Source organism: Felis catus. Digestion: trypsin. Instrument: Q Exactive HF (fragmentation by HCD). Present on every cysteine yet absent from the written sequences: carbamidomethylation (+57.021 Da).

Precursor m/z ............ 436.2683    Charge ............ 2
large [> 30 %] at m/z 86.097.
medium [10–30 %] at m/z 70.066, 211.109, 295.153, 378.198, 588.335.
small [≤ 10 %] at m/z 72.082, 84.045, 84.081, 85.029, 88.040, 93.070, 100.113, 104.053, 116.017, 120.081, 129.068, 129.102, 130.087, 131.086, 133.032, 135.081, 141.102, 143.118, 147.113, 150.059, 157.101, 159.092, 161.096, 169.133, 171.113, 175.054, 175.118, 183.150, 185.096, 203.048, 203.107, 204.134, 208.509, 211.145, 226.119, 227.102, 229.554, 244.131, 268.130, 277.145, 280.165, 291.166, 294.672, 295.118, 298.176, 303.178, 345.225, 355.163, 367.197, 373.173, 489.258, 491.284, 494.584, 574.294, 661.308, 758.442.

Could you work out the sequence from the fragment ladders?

Neutral precursor mass: 870.522 Da, from m/z 436.2683 at charge 2+.

y series, read from the C-terminus, starting from water plus a proton (19.018):
y1 147.113: +128.095 = K
y2 204.134: +57.021 = G
y3 291.166: +87.032 = S
y4 378.198: +87.032 = S
y5 491.284: +113.086 = L/I
y6 588.335: +97.051 = P
y8 758.442: +170.107 = a gap, perhaps A + V, or G + L/I
MH+ minus the last y ion: 113.09 = L/I

The steps fix L<gap 170.107>PLSSGK, where a mass stands for residues that they leave open. Leu and Ile weigh the same, so both are written L.

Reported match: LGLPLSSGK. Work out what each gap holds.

- GL: calculated 170.106, observed 170.107
Whole peptide: calculated 870.517 Da, measured 870.522.

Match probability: 99%
Peak identities:
m/z 86.097: imm. L/I
m/z 588.335: y6
m/z 378.198: y4
m/z 70.066: imm. P
m/z 129.102: y1-H2O
m/z 294.672: y6++
m/z 171.113: b2
m/z 183.150: internal LP-CO
m/z 84.081: imm. K-NH3
m/z 291.166: y3
m/z 491.284: y5
m/z 211.145: internal LP
m/z 147.113: y1
m/z 204.134: y2
m/z 298.176: internal PLS
m/z 758.442: y8
m/z 143.118: a2
m/z 280.165: internal PLS-H2O
m/z 130.087: y1-NH3